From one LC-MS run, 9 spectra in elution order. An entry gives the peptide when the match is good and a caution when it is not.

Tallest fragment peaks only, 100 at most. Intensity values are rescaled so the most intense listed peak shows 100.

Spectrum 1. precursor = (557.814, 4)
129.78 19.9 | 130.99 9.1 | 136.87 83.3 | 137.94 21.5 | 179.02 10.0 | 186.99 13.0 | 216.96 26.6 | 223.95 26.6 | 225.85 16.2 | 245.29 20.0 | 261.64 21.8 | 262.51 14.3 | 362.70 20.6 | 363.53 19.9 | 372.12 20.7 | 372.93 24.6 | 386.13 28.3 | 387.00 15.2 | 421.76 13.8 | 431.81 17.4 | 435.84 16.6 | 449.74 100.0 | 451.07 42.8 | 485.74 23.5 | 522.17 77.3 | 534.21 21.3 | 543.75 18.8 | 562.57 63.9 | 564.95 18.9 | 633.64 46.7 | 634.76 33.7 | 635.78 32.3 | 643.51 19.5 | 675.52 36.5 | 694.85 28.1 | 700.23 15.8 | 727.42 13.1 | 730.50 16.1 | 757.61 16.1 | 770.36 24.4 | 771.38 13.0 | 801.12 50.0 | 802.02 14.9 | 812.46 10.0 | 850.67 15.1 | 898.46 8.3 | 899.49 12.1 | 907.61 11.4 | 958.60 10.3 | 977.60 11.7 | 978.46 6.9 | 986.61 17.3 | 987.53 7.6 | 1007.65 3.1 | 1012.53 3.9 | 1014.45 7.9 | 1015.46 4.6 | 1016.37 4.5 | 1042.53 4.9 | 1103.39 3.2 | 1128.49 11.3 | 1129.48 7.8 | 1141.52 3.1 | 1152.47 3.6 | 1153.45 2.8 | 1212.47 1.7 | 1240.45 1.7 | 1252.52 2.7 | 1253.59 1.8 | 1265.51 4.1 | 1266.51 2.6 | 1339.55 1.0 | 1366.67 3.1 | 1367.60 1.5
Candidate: not identified
Measured neutral mass: 2227.227 Da

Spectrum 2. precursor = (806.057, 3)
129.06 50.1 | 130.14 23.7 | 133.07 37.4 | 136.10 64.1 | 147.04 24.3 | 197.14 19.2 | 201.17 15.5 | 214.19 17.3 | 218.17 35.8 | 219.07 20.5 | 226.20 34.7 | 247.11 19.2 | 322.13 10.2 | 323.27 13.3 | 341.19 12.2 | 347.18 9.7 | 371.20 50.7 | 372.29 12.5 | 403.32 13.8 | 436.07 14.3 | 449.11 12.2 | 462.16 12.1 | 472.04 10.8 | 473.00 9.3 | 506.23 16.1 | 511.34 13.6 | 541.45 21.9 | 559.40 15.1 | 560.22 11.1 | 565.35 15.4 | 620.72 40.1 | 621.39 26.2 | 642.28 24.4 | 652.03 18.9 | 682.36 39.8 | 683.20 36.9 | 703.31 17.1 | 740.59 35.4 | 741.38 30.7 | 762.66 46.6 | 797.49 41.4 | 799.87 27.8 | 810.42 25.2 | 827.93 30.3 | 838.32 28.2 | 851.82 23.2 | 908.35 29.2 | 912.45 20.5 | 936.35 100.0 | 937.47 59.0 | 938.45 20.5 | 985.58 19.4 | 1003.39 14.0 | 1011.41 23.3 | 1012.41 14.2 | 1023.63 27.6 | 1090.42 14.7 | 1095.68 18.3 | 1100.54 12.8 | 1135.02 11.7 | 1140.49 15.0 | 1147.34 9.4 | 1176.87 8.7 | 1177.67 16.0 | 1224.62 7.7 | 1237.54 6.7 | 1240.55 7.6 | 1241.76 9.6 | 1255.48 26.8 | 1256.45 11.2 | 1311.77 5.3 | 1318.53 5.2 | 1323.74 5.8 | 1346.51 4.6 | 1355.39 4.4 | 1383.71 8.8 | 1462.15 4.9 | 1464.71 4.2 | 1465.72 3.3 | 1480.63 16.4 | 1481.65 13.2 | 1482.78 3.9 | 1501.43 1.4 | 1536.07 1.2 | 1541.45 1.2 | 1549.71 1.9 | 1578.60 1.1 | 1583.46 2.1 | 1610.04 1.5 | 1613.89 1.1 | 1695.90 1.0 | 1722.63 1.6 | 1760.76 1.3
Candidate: GRPVTMYMPKDQ(deam)VDSYSLEAK (prob. 0.98)
Molecular formula: C105H166N26O35S2; Calculated mass: 2415.1450 Da; Source protein: Echinoderm microtubule-associated protein-like 1 (Eml1, Q05BC3); Measured neutral mass: 2415.149 Da
Annotated peaks: y1-18 at 129.06 | Imm-Y at 136.10 | y1 at 147.04 | y2-17 at 201.17 | b2 at 214.19 | y2 at 218.17 | b6(2+) at 322.13 | y3 at 347.18 | b7(2+) at 403.32 | y12(3+) at 462.16 | y9(2+) at 506.23 | b5 at 511.34 | b6 at 642.28 | b12(2+) at 703.31 | y13(2+) at 740.59 | y7 at 797.49 | b14(2+) at 810.42 | a8 at 908.35 | y8 at 912.45 | b8 at 936.35 | b8 M+1 at 937.47 | y9 at 1011.41 | y9 M+1 at 1012.41 | y10 at 1140.49 | y11-18 at 1237.54 | y11 at 1255.48 | y11 M+1 at 1256.45 | y12 at 1383.71 | y13 at 1480.63 | y13 M+1 at 1481.65

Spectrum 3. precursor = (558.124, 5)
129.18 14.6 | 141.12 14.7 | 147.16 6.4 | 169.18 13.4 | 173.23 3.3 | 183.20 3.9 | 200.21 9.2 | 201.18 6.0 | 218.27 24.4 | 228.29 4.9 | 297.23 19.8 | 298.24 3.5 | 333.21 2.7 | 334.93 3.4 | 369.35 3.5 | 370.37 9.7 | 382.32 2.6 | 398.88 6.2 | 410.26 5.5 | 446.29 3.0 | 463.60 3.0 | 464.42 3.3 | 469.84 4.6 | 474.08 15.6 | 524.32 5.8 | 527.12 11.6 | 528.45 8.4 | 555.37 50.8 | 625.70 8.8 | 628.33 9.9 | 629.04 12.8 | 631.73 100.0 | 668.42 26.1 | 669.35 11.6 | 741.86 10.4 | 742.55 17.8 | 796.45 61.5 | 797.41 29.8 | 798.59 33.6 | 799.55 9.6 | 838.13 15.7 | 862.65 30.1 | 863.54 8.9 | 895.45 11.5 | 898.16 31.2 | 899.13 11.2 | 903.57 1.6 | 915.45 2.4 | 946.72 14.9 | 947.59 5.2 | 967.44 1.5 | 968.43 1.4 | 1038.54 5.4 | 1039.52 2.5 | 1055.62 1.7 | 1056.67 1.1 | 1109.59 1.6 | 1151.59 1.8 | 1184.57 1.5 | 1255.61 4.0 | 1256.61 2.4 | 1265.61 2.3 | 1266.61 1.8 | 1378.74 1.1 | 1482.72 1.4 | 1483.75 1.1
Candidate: K(ac)VVADIAGVPAQINIAEVRKPELDAK (prob. 0.40); alternatively (ac)-KVVADIAGVPAQINIAEVRKPELDAK (prob. 0.30)
These differ only in where the modification sits.
Measured neutral mass: 2785.584 Da
Annotated peaks (best match): y1-18 at 129.18 | y1 at 147.16 | y2-18 at 200.21 | y2 at 218.27 | y3 at 333.21 | b6(2+) at 334.93 | b3 at 369.35 | b7(2+) at 370.37 | b8(2+) at 398.88 | y4 at 446.29 | y9(2+) at 528.45 | b5 at 555.37 | y17-18(3+) or y17-17(3+) at 625.70 | y11(2+) at 628.33 | y17(3+) at 631.73 | b6 at 668.42 | b6 M+1 at 669.35 | y13(2+) at 741.86 | b8 at 796.45 | b8 M+1 at 797.41 | y14(2+) at 798.59 | y15(2+) at 862.65 | b9 at 895.45 | y16(2+) at 898.16 | y17(2+) at 946.72 | y9-17 at 1038.54 | y9-17 M+1 at 1039.52 | y9 at 1055.62 | y9 M+1 at 1056.67 | y11 at 1255.61 | y11 M+1 at 1256.61

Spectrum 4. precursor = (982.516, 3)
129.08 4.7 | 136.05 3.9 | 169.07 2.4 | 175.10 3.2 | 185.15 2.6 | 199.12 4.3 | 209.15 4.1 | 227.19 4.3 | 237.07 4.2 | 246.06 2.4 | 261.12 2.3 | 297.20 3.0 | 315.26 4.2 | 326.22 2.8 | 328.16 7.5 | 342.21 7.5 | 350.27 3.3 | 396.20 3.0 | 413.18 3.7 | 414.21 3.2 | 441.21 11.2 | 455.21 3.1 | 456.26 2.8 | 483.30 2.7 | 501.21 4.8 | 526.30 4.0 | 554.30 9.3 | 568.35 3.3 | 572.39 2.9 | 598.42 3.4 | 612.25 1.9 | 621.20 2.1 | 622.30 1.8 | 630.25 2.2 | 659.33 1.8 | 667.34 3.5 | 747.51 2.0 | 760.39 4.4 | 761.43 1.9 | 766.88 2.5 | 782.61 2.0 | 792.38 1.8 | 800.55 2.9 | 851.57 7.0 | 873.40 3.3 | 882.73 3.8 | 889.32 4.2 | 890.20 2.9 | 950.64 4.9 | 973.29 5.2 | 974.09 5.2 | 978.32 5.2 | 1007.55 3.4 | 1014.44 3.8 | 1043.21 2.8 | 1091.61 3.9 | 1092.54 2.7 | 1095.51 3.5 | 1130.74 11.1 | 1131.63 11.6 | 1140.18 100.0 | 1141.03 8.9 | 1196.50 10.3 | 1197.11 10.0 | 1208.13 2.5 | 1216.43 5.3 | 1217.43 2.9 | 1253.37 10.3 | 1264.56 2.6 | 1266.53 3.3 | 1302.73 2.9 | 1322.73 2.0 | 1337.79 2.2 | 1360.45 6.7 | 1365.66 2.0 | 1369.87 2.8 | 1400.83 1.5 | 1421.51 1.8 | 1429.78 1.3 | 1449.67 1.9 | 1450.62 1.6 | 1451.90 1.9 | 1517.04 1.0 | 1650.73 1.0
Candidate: ILDVLIPPAK(me3)NNWGQTEQQQEPSAAR (prob. 0.85)
Molecular formula: C130H209N37O41; Calculated mass: 2944.5407 Da; Measured neutral mass: 2944.526 Da
Annotated peaks: y1 at 175.10 | a2 at 199.12 | b2-18 at 209.15 | b2 at 227.19 | y2 at 246.06 | b3 at 342.21 | a4 at 413.18 | b4 at 441.21 | y5-18 at 483.30 | y5 at 501.21 | a5 at 526.30 | b5 at 554.30 | y10(2+) at 572.39 | y6 at 630.25 | b6 at 667.34 | b15(2+) at 851.57 | y17(2+) at 1007.55 | y9 at 1014.44 | y18(2+) at 1043.21 | y19(2+) at 1091.61 | y20(2+) at 1140.18 | y21(2+) at 1196.50 | y22(2+) at 1253.37

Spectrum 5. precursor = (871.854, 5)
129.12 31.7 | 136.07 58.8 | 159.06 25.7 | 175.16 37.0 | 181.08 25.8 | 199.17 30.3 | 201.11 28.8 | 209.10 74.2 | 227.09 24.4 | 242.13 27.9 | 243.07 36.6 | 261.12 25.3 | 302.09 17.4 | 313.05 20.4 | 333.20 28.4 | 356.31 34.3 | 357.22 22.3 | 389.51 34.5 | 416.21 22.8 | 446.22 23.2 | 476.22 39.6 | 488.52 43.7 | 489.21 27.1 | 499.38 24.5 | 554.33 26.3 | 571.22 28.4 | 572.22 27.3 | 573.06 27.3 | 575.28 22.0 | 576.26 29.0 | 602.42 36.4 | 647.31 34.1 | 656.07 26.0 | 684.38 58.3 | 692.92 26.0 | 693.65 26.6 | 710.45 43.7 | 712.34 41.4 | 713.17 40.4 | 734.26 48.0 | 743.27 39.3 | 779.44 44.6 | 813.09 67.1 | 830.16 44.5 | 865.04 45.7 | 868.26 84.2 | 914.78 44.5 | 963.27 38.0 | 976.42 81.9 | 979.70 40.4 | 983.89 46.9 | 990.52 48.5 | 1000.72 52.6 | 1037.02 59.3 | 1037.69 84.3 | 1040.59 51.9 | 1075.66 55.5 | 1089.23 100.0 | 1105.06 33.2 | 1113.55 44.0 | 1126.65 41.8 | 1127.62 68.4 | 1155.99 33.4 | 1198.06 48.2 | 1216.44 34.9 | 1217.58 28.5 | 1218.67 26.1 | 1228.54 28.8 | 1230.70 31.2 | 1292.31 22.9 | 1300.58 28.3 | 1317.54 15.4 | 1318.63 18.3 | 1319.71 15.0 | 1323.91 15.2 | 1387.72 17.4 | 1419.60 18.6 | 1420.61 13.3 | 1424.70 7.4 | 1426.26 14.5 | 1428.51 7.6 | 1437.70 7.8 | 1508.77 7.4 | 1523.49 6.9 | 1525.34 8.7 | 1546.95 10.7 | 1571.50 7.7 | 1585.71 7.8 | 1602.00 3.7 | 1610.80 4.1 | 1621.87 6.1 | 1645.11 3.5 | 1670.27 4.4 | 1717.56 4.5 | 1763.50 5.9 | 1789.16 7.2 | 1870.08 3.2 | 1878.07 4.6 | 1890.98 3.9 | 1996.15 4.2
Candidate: HAFATHLLNHGADLRVVQMLLGHSDLSTTQIYTHVATER with an M+2 precursor (prob. 0.70); alternatively HAFATHLLN(deam)HGADLRVVQMLLGHSDLSTTQIYTHVATER with an M+1 precursor (prob. 0.25)
Deamidation and a 13C precursor both add about 1 Da.
Measured neutral mass: 4354.234 Da (M+2 peak)
Annotated peaks (best match): Imm-Y at 136.07 | y1 at 175.16 | a2 at 181.08 | b2 at 209.10 | b6(2+) at 333.20 | b7(2+) at 389.51 | b8(2+) at 446.22 | y4 at 476.22 | y5 at 575.28 | b13(2+) at 693.65 | y19(3+) or y12(2+) at 710.45 | y6 at 712.34 | y7 at 813.09 | y8 at 976.42 | y9 at 1089.23 | b20(2+) at 1113.55 | b31(3+) at 1126.65 | b22(2+) at 1198.06 | y23(2+) or y11-18 at 1300.58 | y11 at 1318.63 | y11 M+1 at 1319.71 | y12 at 1419.60 | y12 M+1 at 1420.61 | b26(2+) at 1424.70 | y25(2+) at 1428.51 | y15-17 at 1717.56

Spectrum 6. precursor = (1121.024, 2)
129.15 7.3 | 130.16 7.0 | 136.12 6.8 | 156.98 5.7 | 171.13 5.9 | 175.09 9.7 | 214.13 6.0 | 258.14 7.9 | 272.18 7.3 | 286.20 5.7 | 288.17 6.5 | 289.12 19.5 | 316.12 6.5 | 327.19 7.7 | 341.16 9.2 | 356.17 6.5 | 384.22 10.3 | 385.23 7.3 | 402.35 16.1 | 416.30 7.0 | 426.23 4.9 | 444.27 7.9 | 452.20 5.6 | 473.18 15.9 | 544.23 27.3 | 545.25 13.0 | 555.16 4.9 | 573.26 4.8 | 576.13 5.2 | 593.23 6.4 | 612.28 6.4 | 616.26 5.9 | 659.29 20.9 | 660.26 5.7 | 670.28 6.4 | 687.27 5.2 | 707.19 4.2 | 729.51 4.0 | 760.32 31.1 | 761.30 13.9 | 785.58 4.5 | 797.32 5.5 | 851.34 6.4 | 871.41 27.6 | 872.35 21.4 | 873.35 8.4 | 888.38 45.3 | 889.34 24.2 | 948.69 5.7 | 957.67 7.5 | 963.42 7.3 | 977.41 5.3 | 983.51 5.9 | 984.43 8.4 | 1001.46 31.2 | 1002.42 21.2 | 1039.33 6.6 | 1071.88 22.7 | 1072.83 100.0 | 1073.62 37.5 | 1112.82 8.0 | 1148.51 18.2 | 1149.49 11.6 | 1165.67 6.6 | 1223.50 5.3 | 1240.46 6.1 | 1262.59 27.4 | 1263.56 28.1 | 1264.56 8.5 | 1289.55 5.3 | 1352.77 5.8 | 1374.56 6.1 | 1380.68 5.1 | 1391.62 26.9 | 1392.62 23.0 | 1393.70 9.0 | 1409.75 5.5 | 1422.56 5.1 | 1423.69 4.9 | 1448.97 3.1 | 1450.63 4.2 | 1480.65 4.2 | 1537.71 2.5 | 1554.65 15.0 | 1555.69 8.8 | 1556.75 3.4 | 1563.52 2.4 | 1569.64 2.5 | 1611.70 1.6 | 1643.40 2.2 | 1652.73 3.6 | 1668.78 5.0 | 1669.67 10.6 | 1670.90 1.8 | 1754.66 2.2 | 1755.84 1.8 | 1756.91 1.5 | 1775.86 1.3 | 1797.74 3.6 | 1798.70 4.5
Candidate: SGLN(deam)AENYENFIQTDAAINR (prob. 0.90)
Molecular formula: C95H145N27O36; Calculated mass: 2240.0346 Da; Measured neutral mass: 2240.033 Da
Annotated peaks: Imm-Y at 136.12 | y1-18 at 156.98 | y1 at 175.09 | b3 at 258.14 | y2 at 289.12 | b4-17 at 356.17 | y3-18 at 384.22 | y3 at 402.35 | b5-18 at 426.23 | b5 at 444.27 | y4 at 473.18 | y5 at 544.23 | y5 M+1 at 545.25 | b6-18 at 555.16 | b6 at 573.26 | y6 at 659.29 | y6 M+1 at 660.26 | b7-17 at 670.28 | b7 at 687.27 | y7 at 760.32 | y7 M+1 at 761.30 | y8-17 at 871.41 | y8 at 888.38 | y8 M+1 at 889.34 | y9-17 at 984.43 | y9 at 1001.46 | y9 M+1 at 1002.42 | y10 at 1148.51 | y10 M+1 at 1149.49 | b11-17 at 1223.50 | b11 at 1240.46 | y11 at 1262.59 | y12-17 at 1374.56 | y12 at 1391.62 | y12 M+1 at 1392.62 | y13-17 at 1537.71 | y13 at 1554.65 | y13 M+1 at 1555.69 | y14 at 1668.78 | a15 at 1669.67 | y15 at 1797.74 | y15 M+1 at 1798.70

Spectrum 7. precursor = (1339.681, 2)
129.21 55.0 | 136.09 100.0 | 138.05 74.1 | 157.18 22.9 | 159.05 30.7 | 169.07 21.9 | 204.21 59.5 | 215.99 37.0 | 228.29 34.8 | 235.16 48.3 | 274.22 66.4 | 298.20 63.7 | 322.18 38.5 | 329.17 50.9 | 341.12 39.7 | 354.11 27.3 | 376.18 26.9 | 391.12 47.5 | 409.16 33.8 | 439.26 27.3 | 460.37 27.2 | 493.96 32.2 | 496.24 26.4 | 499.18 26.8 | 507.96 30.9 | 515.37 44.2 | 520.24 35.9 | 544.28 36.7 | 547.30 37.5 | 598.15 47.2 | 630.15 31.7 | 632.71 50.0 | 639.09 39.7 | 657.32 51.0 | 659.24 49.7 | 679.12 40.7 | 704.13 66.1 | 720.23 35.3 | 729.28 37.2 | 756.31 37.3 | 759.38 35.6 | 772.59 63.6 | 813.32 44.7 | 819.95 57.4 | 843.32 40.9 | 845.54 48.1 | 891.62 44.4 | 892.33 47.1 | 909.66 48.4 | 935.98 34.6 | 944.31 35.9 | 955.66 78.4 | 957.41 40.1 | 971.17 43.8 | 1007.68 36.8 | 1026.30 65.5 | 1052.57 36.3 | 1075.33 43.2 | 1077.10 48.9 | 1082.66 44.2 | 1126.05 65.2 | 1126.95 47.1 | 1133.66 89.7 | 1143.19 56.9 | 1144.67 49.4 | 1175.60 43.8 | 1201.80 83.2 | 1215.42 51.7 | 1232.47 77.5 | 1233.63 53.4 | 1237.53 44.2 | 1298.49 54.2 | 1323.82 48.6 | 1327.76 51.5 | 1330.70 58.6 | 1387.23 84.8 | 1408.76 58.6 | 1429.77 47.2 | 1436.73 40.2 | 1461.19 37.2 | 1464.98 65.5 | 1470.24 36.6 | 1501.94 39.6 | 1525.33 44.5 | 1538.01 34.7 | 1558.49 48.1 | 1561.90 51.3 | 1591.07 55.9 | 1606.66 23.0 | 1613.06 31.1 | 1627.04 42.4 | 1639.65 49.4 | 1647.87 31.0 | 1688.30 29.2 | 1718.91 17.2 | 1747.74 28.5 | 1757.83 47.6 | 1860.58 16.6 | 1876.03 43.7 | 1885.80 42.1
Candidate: no confident match
Measured neutral mass: 2677.347 Da

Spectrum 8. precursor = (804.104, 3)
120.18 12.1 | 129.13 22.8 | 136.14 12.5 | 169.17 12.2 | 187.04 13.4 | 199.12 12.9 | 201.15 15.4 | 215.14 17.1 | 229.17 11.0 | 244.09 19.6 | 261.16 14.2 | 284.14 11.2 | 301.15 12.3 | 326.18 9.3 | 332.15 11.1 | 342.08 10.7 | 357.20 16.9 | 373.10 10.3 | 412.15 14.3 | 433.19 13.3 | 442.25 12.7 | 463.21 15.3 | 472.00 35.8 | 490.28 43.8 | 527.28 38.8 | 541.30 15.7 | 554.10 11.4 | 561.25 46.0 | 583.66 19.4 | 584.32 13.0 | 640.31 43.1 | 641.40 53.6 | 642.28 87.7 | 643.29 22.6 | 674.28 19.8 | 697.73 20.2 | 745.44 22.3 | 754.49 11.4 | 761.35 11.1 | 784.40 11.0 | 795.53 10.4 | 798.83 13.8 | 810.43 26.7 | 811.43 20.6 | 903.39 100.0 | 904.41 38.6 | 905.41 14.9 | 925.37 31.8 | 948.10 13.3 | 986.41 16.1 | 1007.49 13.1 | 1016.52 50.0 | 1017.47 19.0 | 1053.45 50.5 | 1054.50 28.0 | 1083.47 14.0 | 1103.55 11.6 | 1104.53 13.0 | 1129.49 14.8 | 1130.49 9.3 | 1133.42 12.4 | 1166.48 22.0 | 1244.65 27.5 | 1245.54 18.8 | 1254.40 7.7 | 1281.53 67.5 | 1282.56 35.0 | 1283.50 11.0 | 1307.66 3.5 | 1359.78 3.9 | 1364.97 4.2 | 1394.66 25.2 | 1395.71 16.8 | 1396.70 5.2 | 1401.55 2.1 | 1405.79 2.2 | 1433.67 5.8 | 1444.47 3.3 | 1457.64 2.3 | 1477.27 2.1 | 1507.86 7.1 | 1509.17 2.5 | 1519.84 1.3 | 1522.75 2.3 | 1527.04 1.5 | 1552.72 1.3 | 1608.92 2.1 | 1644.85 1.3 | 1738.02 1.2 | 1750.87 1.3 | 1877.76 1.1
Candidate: N(deam)GLRVTPADQIDIITGALAGTANK (prob. 0.95)
Molecular formula: C103H176N30O36; Calculated mass: 2409.2864 Da; Measured neutral mass: 2409.290 Da
Annotated peaks: y1-18 at 129.13 | y2-17 at 244.09 | y2 at 261.16 | y3 at 332.15 | y8(2+) at 373.10 | y4 at 433.19 | b4 at 442.25 | b9(2+) at 463.21 | y5 at 490.28 | b10(2+) at 527.28 | b5 at 541.30 | y6 at 561.25 | b11(2+) at 583.66 | b12(2+) at 641.40 | b6 at 642.28 | b6 M+1 at 643.29 | y7 at 674.28 | b13(2+) at 697.73 | y8 or b14-18(2+) at 745.44 | b14(2+) at 754.49 | y9-18 at 784.40 | b8 at 810.43 | y10 at 903.39 | y10 M+1 at 904.41 | b9 at 925.37 | y11 at 1016.52 | y11 M+1 at 1017.47 | b10 at 1053.45 | b10 M+1 at 1054.50 | y12 at 1129.49 | y12 M+1 at 1130.49 | b11 at 1166.48 | y13 at 1244.65 | y13 M+1 at 1245.54 | b12 at 1281.53 | b12 M+1 at 1282.56 | b13 at 1394.66 | b13 M+1 at 1395.71 | b14 at 1507.86 | b15 at 1608.92 | y18-18 at 1750.87

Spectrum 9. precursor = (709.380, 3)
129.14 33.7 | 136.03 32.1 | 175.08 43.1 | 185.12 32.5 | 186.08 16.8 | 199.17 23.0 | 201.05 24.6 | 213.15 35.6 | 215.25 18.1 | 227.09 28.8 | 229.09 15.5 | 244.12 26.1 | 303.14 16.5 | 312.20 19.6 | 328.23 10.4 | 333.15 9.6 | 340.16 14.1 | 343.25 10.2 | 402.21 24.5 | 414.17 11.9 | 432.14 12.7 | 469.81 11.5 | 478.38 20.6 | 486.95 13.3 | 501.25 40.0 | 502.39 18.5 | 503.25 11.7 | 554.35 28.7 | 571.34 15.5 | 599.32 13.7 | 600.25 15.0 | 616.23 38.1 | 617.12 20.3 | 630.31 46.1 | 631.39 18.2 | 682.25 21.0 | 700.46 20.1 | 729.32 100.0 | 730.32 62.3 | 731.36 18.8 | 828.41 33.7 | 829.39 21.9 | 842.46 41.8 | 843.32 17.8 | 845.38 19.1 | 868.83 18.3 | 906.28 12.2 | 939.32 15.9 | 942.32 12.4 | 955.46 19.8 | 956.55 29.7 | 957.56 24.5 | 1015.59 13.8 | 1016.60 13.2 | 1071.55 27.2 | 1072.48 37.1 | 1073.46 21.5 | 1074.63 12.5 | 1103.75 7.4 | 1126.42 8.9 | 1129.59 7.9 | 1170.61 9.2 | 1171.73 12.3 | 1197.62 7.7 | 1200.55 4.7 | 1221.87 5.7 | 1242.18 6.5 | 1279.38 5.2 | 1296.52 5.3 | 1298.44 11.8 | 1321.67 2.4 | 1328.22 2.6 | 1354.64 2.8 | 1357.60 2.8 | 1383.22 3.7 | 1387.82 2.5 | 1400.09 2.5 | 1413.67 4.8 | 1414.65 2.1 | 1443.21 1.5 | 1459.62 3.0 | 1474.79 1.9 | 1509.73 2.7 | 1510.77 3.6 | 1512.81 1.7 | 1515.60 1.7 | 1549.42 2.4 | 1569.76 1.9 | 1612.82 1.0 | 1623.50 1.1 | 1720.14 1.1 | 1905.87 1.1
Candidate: VM(ox)GQALPELVDQ(deam)VVEVVQR (prob. 0.85); alternatively VM(ox)GQALPELVDQVVEVVQR with an M+1 precursor (prob. 0.05)
Deamidation and a 13C precursor both add about 1 Da.
Molecular formula: C92H156N24O31S; Calculated mass: 2125.1089 Da; Measured neutral mass: 2125.118 Da
Annotated peaks (best match): y1 at 175.08 | b2-18 at 229.09 | y2 at 303.14 | y3 at 402.21 | b4-18 at 414.17 | b4 at 432.14 | b9(2+) at 478.38 | y4 at 501.25 | b6-17 at 599.32 | b6 at 616.23 | b6 M+1 at 617.12 | y5 at 630.31 | y5 M+1 at 631.39 | y6 at 729.32 | y7 at 828.41 | y7 M+1 at 829.39 | b8 at 842.46 | b8 M+1 at 843.32 | b9 at 955.46 | y9 at 1072.48 | y9 M+1 at 1073.46 | y10 at 1171.73 | b12 at 1298.44 | y12 at 1413.67 | y12 M+1 at 1414.65 | y13 at 1510.77

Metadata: The sample was digested using trypsin. The instrument in this experiment was Orbitrap Fusion; ions were fragmented by HCD. Low-resolution MS/MS; allow 0.5 m/z on fragment masses.